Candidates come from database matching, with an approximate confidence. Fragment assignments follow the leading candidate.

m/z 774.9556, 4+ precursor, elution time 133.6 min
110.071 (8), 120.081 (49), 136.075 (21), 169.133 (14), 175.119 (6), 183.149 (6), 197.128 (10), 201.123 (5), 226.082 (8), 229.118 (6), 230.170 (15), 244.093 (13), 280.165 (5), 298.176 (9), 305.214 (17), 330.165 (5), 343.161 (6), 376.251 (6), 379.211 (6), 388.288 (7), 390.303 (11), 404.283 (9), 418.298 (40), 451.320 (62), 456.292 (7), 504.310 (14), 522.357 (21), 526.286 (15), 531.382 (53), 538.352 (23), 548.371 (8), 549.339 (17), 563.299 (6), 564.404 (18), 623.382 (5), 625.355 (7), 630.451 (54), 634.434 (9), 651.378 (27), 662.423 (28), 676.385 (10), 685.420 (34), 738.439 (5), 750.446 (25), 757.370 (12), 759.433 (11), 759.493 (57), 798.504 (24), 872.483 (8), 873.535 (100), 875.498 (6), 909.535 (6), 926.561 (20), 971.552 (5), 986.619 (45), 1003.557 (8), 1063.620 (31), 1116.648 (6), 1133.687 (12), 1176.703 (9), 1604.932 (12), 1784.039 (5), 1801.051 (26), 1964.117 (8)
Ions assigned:
H immonium	110.071
F immonium	120.081
Y immonium	136.075
int. PV-CO	169.133
int. PV	197.128
int. VT	201.123
int. EN-H2O	226.082
int. VE	229.118
int. EN	244.093
int. PVT-H2O	280.165
int. PVT	298.176
cleaved tag	305.214
int. TLD	330.165
int. VEN	343.161
int. LHQ	379.211
a1	390.303
b1	418.298
y1	451.320
int. PVTLD	526.286
b2	531.382
y2	538.352
int. PVTLDV	625.355
b3	630.451
y3	685.420
b4	759.493
y4	798.504
b5	873.535
y5-NH3	909.535
y5	926.561
b6	986.619
y6	1063.620
b7	1133.687
y7	1176.703
y11	1604.932
y13-NH3	1784.039
y13	1801.051
y14	1964.117
Possible sequences:
#1 (+304.21)-IIVENLFYPVTLDVLHQIFSK(+304.21) (very strong, 99%)
Molecular formula: C136[13C]14H236N28[15N]4O37
From protein: Polypyrimidine tract-binding protein 1 (Ptbp1, P17225)
Protein's organism: Mus musculus
Order not shown by the fragments: P9-V10, T11-V14

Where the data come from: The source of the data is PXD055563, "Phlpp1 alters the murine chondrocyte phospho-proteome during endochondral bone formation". organism=Mus musculus. Recorded for this sample: material: chondrocytes; extract: total protein (unenriched); fraction: 08. Cleaved with trypsin. Instrument | Orbitrap Fusion Lumos.